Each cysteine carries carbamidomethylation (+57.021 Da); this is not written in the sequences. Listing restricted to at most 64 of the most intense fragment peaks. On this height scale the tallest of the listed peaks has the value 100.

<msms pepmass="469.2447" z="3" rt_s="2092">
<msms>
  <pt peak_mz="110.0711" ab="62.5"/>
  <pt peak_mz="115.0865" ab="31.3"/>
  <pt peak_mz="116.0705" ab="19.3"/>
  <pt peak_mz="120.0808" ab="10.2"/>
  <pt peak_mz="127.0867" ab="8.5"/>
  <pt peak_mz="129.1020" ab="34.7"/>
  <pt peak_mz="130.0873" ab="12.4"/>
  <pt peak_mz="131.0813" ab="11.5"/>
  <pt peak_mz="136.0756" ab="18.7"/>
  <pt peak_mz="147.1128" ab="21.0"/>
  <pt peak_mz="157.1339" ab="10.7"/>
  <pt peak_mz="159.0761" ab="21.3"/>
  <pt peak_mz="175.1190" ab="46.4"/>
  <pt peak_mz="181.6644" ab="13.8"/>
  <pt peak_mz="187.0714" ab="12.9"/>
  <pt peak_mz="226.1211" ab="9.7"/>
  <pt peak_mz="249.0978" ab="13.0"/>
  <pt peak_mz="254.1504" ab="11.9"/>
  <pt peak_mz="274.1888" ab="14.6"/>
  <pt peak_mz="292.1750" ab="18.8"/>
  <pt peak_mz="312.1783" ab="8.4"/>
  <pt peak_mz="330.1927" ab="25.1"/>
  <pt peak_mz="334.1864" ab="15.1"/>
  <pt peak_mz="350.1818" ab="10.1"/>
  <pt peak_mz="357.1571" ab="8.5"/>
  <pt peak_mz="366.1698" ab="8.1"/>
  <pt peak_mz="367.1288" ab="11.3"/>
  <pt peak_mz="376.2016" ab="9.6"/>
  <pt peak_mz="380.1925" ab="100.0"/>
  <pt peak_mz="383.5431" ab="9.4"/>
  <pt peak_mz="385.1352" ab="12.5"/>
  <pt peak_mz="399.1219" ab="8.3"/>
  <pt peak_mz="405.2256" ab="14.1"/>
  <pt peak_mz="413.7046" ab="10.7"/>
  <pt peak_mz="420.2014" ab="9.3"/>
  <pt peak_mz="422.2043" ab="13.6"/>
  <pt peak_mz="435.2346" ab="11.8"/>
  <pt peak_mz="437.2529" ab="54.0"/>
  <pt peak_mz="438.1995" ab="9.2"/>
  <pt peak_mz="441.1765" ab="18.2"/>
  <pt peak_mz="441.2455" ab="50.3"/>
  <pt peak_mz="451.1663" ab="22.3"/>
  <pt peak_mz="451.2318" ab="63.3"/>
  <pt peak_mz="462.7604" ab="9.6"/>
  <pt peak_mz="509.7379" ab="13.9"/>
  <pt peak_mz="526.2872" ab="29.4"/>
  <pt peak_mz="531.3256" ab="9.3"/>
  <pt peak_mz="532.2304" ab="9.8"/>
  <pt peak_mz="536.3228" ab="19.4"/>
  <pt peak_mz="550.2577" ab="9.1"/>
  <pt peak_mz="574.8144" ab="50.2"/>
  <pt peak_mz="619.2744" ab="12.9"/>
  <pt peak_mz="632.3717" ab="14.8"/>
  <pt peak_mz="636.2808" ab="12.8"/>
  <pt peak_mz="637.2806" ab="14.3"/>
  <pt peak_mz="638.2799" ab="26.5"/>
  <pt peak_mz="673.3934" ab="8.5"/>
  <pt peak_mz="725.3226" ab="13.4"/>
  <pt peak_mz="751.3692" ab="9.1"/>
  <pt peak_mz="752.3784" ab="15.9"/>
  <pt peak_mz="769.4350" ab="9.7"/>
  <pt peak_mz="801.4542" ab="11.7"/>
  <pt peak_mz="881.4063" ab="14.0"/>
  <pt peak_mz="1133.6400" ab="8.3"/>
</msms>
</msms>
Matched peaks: 110.0711 [H immonium], 175.1190 [y1], 438.1995 [b8²⁺], 441.1765 [b4], 531.3256 [y5], 619.2744 [b6-H2O], 632.3717 [y6], 769.4350 [y7]
Sequence: HSTDPVHTATLAR
Confidence in the match: 0.90
Monoisotopic mass: 1404.7110 Da; Error: +0.9 ppm; Explained intensity: 15%; Cleavages seen: 5 of 12; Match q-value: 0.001

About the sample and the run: Organism(s): Mycobacterium tuberculosis H37Rv. Cleaved with trypsin. The instrument was Orbitrap Eclipse.